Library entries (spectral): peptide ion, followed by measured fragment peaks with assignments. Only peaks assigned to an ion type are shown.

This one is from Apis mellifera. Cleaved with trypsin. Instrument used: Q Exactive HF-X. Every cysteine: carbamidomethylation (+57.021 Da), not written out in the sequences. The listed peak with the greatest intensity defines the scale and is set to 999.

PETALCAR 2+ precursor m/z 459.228
102.06 = 10 immonium E, 133.04 = 12 immonium C(cam), 158.09 = 13 y1-17, 175.12 = 58 y1, 199.11 = 406 a2
227.10 = 236 b2, 229.13 = 13 y2-17, 232.08 = 10 internal CA, 246.16 = 25 y2, 274.12 = 10 internal LC
310.14 = 15 b3-18, 328.15 = 58 b3, 345.16 = 17 internal ALC, 381.17 = 11 b4-18, 389.16 = 63 y3-17
399.19 = 12 b4, 406.19 = 94 y3, 502.24 = 21 y4-17, 519.27 = 159 y4, 590.31 = 249 y5
673.34 = 25 y6-18, 674.33 = 25 y6-17, 691.35 = 999 y6, 802.38 = 199 y7-18, 820.40 = 715 y7
917.45 = 57 precursor
Certainty: 99%